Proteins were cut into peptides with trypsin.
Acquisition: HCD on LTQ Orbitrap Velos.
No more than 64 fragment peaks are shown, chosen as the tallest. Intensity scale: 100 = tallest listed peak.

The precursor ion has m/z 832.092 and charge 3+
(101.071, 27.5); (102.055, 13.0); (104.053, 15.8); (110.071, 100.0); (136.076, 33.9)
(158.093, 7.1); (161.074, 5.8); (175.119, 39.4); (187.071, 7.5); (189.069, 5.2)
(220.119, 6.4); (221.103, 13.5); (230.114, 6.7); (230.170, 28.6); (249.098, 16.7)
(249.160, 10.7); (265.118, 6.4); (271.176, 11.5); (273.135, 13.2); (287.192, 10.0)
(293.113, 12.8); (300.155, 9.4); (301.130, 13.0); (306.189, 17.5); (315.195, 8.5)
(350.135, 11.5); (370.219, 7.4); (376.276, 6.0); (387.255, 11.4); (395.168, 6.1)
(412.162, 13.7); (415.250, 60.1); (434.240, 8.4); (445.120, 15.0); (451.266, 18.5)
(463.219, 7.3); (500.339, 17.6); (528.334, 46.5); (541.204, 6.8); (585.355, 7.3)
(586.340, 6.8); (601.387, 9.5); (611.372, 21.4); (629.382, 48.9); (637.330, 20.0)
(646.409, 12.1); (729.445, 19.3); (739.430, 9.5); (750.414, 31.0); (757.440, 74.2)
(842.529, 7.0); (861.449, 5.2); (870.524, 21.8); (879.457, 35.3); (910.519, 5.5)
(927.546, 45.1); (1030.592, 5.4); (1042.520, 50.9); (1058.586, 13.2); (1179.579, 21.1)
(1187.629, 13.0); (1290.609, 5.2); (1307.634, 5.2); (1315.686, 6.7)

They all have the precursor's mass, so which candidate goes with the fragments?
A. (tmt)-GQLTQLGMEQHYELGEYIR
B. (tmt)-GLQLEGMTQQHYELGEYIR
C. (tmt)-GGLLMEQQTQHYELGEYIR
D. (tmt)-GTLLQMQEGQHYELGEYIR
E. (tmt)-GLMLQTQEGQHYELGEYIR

A, that is, (tmt)-GQLTQLGMEQHYELGEYIR. Ion matches (b and y): 18 for A, 12 for B, 11 for C, 11 for D and 11 for E.

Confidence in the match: 0.99
Interpreted peaks: 175.12 [y1], 451.27 [y3], 637.33 [y5], 750.41 [y6], 879.46 [y7], 1042.52 [y8], 1179.58 [y9], 1307.63 [y10], 287.19 [b1], 415.25 [b2], 528.33 [b3], 629.38 [b4], 757.44 [b5], 870.52 [b6], 927.55 [b7], 1058.59 [b8], 1187.63 [b9], 1315.69 [b10], 158.09 [y1-NH3], 271.18 [y2-NH3], 434.24 [y3-NH3], 861.45 [y7-H2O], 1290.61 [y10-NH3], 611.37 [b4-H2O], 739.43 [b5-H2O], 910.52 [b7-NH3], 387.26 [a2], 500.34 [a3], 601.39 [a4], 729.45 [a5], 842.53 [a6], 1030.59 [a8], 161.07 [int. GM-CO], 187.07 [int. GE], 189.07 [int. GM], 230.11 [int. TQ], 265.12 [int. YE-CO], 273.14 [int. HY-CO], 293.11 [int. YE], 300.16 [int. ELG], 301.13 [int. HY], 350.14 [int. GEY], 395.17 [int. EQH], 463.22 [int. YELG], 101.07 [Imm-Q], 102.06 [Imm-E], 104.05 [Imm-M], 110.07 [Imm-H], 136.08 [Imm-Y], 230.17 [cleaved tag]